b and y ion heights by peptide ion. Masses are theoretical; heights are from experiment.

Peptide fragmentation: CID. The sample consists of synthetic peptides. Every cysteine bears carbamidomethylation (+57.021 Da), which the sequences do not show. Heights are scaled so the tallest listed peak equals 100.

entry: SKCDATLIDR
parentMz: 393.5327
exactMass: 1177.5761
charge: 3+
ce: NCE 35
x: [175.119, 202.119, 216.134, 246.100, 258.661, 281.618, 290.146, 309.184, 332.142, 344.703, 376.165, 402.217, 403.230, 445.226, 482.232, 491.192, 502.740, 516.314, 546.279, 562.229, 617.362, 663.277, 688.399, 776.361]
I: [12, 11, 6, 2, 36, 12, 34, 26, 32, 4, 9, 1, 100, 26, 4, 5, 5, 49, 3, 15, 9, 17, 2, 6]
ann: ["y1", "y3^2", "b2", "b4^2", "y4^2", "b5^2", "y2", "y5^2", "b6^2", "y6^2", "b3", "y7^2", "y3", "b8^2", "y8^2", "b4", "b9^2", "y4", "y9^2", "b5", "y5", "b6", "y6", "b7"]

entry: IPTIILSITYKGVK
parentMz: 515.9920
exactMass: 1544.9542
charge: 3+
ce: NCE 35
x: [147.113, 211.144, 216.152, 246.181, 297.684, 303.203, 312.192, 348.208, 404.750, 425.276, 431.298, 448.266, 504.808, 538.360, 561.350, 594.361, 617.892, 622.387, 651.444, 668.416, 695.409, 716.942, 738.476, 808.493, 851.560, 895.525, 952.608, 1008.609, 1121.693, 1300.787]
I: [1, 8, 1, 1, 1, 1, 1, 2, 1, 1, 1, 3, 6, 2, 16, 2, 5, 1, 1, 52, 4, 100, 1, 1, 1, 1, 1, 1, 1, 1]
ann: ["y1", "b2", "y4^2", "y2", "y5^2", "y3", "b3", "y6^2", "y7^2", "b4", "y4", "y8^2", "y9^2", "b5", "y10^2", "y5", "y11^2", "b11^2", "b6", "y12^2", "y6", "y13^2", "b7", "y7", "b8", "y8", "b9", "y9", "y10", "b12"]

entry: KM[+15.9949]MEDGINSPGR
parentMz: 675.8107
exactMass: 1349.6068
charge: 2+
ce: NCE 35
x: [232.140, 276.138, 322.180, 329.193, 407.178, 408.204, 411.180, 416.225, 468.202, 511.718, 530.268, 536.221, 538.245, 560.244, 611.763, 651.248, 700.374, 708.269, 815.401, 821.353, 935.396, 944.443, 1022.428, 1075.484, 1119.481, 1176.502, 1222.519]
I: [1, 3, 1, 20, 3, 3, 1, 25, 2, 2, 29, 8, 1, 3, 32, 50, 100, 1, 37, 10, 9, 24, 12, 30, 1, 4, 39]
ann: ["y2", "b2", "y6^2", "y3", "b3", "y8^2", "b7^2", "y4", "b8^2", "b9^2", "y5", "b4", "y10^2", "b10^2", "y11^2", "b5", "y7", "b6", "y8", "b7", "b8", "y9", "b9", "y10", "b10", "b11", "y11"]

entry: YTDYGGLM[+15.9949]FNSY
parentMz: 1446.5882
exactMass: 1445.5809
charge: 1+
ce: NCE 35
x: [530.225, 543.209, 600.230, 657.251, 677.260, 770.336, 790.344, 847.365, 904.387, 917.371, 1064.439, 1067.450, 1178.482, 1182.477, 1265.514, 1283.525]
I: [4, 3, 3, 4, 35, 27, 7, 13, 55, 61, 66, 56, 86, 32, 100, 5]
ann: ["y4", "b4", "b5", "b6", "y5", "b7", "y6", "y7", "y8", "b8", "b9", "y9", "b10", "y10", "b11", "y11"]

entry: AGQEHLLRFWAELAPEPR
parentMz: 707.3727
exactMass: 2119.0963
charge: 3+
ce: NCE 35
x: [249.637, 257.124, 262.117, 272.172, 285.156, 386.167, 401.214, 406.219, 453.251, 498.267, 523.226, 526.785, 534.777, 569.304, 608.311, 619.825, 636.310, 655.344, 682.388, 686.362, 719.865, 742.904, 749.394, 776.407, 799.446, 811.926, 860.452, 867.976, 882.468, 905.495, 932.497, 973.500, 1052.564, 1068.547, 1215.616, 1238.643, 1309.680, 1438.723, 1551.807, 1622.844]
I: [2, 1, 1, 28, 1, 2, 1, 1, 7, 43, 4, 5, 1, 22, 2, 10, 6, 27, 13, 15, 32, 11, 6, 50, 9, 100, 2, 12, 15, 2, 6, 1, 2, 2, 3, 2, 1, 1, 1, 1]
ann: ["y4^2", "b3", "b5^2", "y2", "y5^2", "b4", "y3", "y7^2", "b8^2", "y4", "b5", "b9^2", "y9^2", "y5", "y10^2", "b10^2", "b6", "b11^2", "y6", "y11^2", "b12^2", "y12^2", "b7", "b13^2", "y13^2", "b14^2", "b15^2", "y14^2", "y8", "b8", "y15^2", "b17^2", "b9", "y9", "y10", "b10", "b11", "b12", "b13", "b14"]

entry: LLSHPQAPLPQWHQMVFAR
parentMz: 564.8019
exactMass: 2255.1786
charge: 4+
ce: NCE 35
x: [175.119, 197.116, 226.137, 227.175, 246.156, 274.663, 296.822, 312.170, 314.207, 338.692, 374.211, 376.200, 393.224, 422.737, 433.885, 444.729, 451.266, 471.580, 479.279, 492.293, 503.931, 527.610, 527.806, 537.769, 545.291, 548.319, 570.296, 591.835, 601.798, 602.647, 623.333, 648.333, 650.324, 671.017, 676.378, 694.696, 706.866, 715.039, 747.415, 751.392, 753.404, 755.393, 790.911, 817.434, 844.468, 854.941, 882.954, 888.451, 903.467, 957.552, 1015.513, 1054.604, 1074.530, 1182.663, 1299.641]
I: [1, 1, 4, 18, 1, 1, 1, 1, 1, 4, 13, 2, 3, 57, 48, 3, 11, 2, 36, 3, 46, 6, 6, 9, 3, 5, 1, 1, 3, 67, 5, 3, 100, 1, 8, 1, 5, 65, 23, 1, 1, 50, 12, 1, 4, 1, 1, 2, 23, 16, 1, 1, 1, 1, 1]
ann: ["y1", "y3^2", "b4^2", "b2", "y2", "b5^2", "y7^3", "y5^2", "b3", "b6^2", "b7^2", "y6^2", "y3", "b8^2", "y10^3", "y7^2", "b4", "y11^3", "b9^2", "y4", "y12^3", "y13^3", "b10^2", "y8^2", "b14^3", "b5", "y14^3", "b11^2", "y9^2", "y15^3", "y5", "y16^3", "y10^2", "b17^3", "b6", "b18^3", "y11^2", "y18^3", "b7", "y6", "b13^2", "y12^2", "y13^2", "b14^2", "b8", "y14^2", "b15^2", "y7", "y15^2", "b9", "y17^2", "b10", "y8", "b11", "y10"]

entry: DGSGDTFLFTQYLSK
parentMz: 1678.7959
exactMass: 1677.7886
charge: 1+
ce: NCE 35
x: [510.292, 638.351, 680.252, 739.398, 793.336, 886.467, 940.405, 999.551, 1041.452, 1146.619, 1169.511, 1247.667, 1332.574, 1362.694, 1419.715, 1445.658, 1506.747, 1532.690, 1563.769]
I: [1, 5, 1, 15, 5, 19, 6, 11, 3, 7, 6, 40, 13, 3, 4, 7, 6, 4, 100]
ann: ["y4", "y5", "b7", "y6", "b8", "y7", "b9", "y8", "b10", "y9", "b11", "y10", "b12", "y11", "y12", "b13", "y13", "b14", "y14"]

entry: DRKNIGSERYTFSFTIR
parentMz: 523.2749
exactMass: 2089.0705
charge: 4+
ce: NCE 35
x: [172.096, 175.119, 195.129, 200.619, 209.791, 228.798, 257.640, 257.808, 268.663, 272.135, 288.203, 312.179, 314.182, 342.693, 352.856, 385.713, 389.251, 397.549, 400.230, 407.211, 436.237, 440.563, 440.893, 469.574, 488.581, 489.916, 514.273, 518.927, 526.275, 528.781, 536.319, 564.290, 567.950, 595.819, 601.632, 606.988, 610.313, 623.351, 627.357, 639.327, 659.022, 660.341, 660.836, 684.379, 703.857, 732.367, 734.371, 770.420, 771.411, 777.887, 788.910, 845.931, 851.421, 871.467, 900.453, 901.945, 1034.531, 1056.554, 1190.632]
I: [1, 4, 1, 2, 1, 1, 2, 2, 3, 2, 7, 2, 9, 3, 2, 2, 33, 1, 7, 2, 1, 1, 13, 3, 2, 30, 23, 1, 1, 1, 26, 2, 2, 7, 5, 2, 3, 29, 2, 6, 1, 8, 18, 1, 36, 100, 24, 12, 3, 17, 13, 2, 6, 1, 1, 1, 1, 1, 1]
ann: ["b4^3", "y1", "y3^2", "b3^2", "b5^3", "b6^3", "b4^2", "b7^3", "y4^2", "b2", "y2", "y5^2", "b5^2", "b6^2", "b9^3", "y6^2", "y3", "y9^3", "b3", "b10^3", "y7^2", "y10^3", "b11^3", "y11^3", "y12^3", "b12^3", "b4", "b13^3", "y13^3", "b9^2", "y4", "y14^3", "b14^3", "y9^2", "b15^3", "y15^3", "b10^2", "y5", "b5", "b16^3", "y16^3", "y10^2", "b11^2", "b6", "y11^2", "y12^2", "b12^2", "y6", "b7", "b13^2", "y13^2", "y14^2", "b14^2", "y7", "b8", "b15^2", "y8", "b9", "y9"]